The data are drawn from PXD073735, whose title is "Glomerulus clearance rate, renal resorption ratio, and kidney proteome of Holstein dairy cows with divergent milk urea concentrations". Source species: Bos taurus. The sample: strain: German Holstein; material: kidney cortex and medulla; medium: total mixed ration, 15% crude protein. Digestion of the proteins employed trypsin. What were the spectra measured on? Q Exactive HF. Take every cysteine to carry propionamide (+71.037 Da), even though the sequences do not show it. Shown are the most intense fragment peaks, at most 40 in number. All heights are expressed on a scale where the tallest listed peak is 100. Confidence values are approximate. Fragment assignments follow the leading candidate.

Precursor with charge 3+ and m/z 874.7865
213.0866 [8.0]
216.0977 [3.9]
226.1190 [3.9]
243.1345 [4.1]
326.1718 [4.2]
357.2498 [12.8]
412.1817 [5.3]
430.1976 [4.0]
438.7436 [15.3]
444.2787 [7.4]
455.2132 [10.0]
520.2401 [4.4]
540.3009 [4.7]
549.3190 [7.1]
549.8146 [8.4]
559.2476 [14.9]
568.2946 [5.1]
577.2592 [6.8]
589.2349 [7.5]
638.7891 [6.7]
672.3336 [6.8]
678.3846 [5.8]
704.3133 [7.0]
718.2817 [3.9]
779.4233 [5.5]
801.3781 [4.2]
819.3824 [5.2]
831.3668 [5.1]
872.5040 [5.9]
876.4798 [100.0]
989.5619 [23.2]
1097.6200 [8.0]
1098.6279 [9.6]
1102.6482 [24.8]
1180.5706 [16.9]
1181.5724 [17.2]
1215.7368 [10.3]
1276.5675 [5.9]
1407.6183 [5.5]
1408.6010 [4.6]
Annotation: 216.0977 [internal-SQ], 243.1345 [internal-LE], 357.2498 [y3], 412.1817 [b4-18], 430.1976 [b4], 438.7436 [y8^2+], 444.2787 [y4], 520.2401 [internal-PTSFS], 559.2476 [b5-18], 577.2592 [b5], 672.3336 [b6-18], 678.3846 [y6], 779.4233 [y7], 801.3781 [b7-18], 819.3824 [b7], 876.4798 [y8], 989.5619 [y9], 1102.6482 [y10], 1215.7368 [y11], 1276.5675 [b11], 1407.6183 [b12]
Leading candidate: ESVNFLESQQNMLLIPTSFSPLK
Estimated probability: 99%
Formula: C118H188N28O37S
Monoisotopic mass: 2621.3411 Da
Stretches of unproven order: E1-N4, L6-E7, S8-N11, S18-F19, P21-K23